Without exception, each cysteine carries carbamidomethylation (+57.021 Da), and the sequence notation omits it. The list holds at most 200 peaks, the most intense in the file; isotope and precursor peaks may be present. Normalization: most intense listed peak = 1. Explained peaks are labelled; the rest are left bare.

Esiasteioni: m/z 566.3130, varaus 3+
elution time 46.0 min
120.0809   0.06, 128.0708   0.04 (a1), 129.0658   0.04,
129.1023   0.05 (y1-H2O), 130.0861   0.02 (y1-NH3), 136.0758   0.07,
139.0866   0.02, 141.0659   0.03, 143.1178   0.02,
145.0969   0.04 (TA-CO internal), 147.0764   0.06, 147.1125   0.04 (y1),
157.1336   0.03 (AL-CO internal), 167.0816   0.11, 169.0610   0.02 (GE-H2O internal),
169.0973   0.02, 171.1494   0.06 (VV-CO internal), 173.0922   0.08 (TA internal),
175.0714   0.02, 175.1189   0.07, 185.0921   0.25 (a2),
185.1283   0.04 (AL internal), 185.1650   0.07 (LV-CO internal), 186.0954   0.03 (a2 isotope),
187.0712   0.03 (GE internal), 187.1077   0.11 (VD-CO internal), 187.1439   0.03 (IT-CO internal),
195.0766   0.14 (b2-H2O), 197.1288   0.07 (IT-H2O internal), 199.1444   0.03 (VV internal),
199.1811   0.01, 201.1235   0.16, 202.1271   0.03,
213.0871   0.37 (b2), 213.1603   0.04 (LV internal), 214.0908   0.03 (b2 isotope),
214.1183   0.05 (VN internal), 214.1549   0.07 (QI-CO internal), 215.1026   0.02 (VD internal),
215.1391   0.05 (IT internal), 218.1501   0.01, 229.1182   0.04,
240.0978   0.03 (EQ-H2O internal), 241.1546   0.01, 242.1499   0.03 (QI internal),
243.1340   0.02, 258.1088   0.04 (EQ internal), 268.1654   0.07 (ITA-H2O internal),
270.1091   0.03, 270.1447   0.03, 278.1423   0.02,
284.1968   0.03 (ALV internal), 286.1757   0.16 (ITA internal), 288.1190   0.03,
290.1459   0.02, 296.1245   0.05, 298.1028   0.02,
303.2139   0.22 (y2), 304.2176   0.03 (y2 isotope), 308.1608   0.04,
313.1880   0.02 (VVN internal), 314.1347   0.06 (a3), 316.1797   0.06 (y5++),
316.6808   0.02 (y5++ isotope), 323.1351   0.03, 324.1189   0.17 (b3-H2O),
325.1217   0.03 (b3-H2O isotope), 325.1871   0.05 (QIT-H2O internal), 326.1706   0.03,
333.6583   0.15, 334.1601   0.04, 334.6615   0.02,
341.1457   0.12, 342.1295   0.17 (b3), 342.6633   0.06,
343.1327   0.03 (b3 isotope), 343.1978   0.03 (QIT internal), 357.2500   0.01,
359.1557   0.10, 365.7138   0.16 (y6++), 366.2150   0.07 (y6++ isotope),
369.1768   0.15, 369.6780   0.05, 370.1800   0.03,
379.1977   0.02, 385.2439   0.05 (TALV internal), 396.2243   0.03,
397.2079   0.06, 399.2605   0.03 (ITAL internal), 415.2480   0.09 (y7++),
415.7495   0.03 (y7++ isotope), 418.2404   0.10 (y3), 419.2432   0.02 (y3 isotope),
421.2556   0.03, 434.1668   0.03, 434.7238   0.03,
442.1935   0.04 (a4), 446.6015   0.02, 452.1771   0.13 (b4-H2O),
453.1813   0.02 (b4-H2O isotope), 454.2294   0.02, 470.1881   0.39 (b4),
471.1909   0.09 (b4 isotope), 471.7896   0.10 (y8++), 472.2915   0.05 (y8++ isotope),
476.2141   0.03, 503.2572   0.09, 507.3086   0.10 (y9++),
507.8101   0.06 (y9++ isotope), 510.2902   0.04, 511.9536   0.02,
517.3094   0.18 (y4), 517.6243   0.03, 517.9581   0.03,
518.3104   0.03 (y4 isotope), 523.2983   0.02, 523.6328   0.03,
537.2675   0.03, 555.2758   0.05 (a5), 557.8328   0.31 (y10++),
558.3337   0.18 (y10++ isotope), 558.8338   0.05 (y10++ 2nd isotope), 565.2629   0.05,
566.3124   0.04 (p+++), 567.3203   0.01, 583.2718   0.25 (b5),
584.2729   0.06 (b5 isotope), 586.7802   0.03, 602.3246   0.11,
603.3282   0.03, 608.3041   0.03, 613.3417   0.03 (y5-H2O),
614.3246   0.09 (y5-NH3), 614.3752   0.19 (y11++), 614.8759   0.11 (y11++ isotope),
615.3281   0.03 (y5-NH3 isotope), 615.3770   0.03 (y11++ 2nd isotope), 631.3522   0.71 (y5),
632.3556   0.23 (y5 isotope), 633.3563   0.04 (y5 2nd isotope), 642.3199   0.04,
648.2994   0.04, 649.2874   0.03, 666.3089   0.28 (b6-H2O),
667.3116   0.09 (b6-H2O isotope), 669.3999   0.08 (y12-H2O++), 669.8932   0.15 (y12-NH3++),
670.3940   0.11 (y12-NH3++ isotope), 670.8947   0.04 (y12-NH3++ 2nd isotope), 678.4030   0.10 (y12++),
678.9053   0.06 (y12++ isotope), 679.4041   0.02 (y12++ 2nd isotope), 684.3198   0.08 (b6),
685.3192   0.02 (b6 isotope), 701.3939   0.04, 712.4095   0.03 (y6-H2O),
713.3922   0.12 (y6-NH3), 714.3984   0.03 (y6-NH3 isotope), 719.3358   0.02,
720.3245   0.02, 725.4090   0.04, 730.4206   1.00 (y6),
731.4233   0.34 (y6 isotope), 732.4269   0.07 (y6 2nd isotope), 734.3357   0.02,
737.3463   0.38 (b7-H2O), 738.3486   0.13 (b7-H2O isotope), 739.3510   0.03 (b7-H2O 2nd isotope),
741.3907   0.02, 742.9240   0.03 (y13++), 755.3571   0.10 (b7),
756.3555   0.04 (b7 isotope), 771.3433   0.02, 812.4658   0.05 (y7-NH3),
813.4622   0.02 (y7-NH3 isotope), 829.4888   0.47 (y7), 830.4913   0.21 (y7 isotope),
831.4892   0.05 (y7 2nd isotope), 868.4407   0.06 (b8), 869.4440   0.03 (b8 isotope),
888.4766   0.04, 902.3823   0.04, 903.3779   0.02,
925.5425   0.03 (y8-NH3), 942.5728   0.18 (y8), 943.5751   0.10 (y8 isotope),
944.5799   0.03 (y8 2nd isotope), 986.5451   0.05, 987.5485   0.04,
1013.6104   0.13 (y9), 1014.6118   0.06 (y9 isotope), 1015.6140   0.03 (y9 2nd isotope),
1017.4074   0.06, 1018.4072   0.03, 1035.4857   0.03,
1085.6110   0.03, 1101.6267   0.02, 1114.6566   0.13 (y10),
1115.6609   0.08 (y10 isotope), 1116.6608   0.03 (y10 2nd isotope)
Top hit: [Delta:H(2)C(2)]-EGEQITALVVNVDRK
Match confidence: probable
Modifications: an acetaldehyde adduct on the N-terminus; Monoisotopic mass: 1695.9155 Da; Intensity explained: 79%; Cleavages seen: 13 of 14; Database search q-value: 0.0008; From protein: 30S ribosomal protein S1 (rpsA, Q0KDH6); Residues: 502-516; Protein's organism: Cupriavidus necator; Precursor neutral mass: 1695.917 Da

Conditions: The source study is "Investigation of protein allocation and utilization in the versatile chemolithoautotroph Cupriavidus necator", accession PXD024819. Species of origin: Cupriavidus necator H16. Sample conditions: strain: H16 (DSM 428); genome: GCA_000009285.2; material: whole cells; setting: chemostat steady state; medium: minimal medium, ammonium limitation (fructose carbon source); dilution rate: 0.20 per hour. The peptides come from proteins digested with trypsin. The mass spectrometer used was Q Exactive HF, with HCD as the fragmentation method.